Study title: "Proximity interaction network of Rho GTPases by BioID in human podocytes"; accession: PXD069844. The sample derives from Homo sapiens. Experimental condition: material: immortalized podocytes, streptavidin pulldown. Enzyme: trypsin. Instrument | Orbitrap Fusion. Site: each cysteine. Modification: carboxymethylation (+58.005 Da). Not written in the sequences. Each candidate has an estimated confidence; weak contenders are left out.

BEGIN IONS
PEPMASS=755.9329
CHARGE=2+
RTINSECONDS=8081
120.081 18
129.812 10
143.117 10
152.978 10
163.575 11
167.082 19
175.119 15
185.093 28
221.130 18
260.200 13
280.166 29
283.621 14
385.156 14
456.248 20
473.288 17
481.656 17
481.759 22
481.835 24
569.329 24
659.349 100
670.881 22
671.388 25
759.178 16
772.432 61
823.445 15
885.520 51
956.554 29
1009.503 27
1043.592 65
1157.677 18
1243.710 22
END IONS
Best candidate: VAPSLSALIGEAVGAR
Confidence: 99%
Molecular formula: C66H115N19O21; Error: -0.2 ppm; Share of listed intensity explained: 65%; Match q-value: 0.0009; Protein's organism: Homo sapiens; Specificity: one end was not made by the enzyme
Annotation: 143.117 [a_2] | 167.082 [int. PS-H2O] | 175.119 [y_1] | 185.093 [int. PS] | 456.248 [int. PSLSA] | 473.288 [y_5] | 569.329 [int. PSLSAL] | 659.349 [y_7] | 670.881 [y_14(2+)] | 671.388 [y_14(2+)+i] | 772.432 [y_8] | 885.520 [y_9] | 956.554 [y_10] | 1043.592 [y_11] | 1243.710 [y_13]